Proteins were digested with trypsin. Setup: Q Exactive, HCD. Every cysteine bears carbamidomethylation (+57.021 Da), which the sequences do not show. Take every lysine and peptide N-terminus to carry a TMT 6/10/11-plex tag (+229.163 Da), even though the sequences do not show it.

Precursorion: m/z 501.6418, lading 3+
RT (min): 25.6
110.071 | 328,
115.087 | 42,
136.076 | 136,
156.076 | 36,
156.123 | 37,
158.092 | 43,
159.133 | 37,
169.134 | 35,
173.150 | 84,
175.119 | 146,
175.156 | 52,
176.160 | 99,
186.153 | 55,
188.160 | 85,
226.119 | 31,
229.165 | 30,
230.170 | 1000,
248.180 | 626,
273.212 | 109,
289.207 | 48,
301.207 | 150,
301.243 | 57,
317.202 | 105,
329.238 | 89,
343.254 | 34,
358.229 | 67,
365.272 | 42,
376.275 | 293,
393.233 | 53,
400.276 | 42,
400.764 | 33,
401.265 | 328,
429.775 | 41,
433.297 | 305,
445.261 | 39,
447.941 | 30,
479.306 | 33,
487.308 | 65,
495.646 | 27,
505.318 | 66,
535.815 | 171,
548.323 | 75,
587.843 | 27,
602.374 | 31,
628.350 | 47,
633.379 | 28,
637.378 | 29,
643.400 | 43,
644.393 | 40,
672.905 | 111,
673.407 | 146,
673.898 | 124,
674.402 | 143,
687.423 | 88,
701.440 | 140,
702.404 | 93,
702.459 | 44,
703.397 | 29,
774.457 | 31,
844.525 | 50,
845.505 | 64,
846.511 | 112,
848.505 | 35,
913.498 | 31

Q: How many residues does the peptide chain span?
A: Its length is 8 residues.

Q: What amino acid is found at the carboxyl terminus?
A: K = lysine.

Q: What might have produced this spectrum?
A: VKDGPN[Deamidated]GK, probability 0.99

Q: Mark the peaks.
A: 376.275 is y1, 433.297 is y2, 548.323 is y3, 702.404 is y5, 587.843 is y7++, 329.238 is b1, 401.265 is b3++, 429.775 is b4++, 535.815 is b6++, 628.350 is y4-NH3, 301.243 is a1, 230.170 is whole tag

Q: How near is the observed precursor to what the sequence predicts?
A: Calculated m/z 501.6430 implies an error of -2.5 ppm.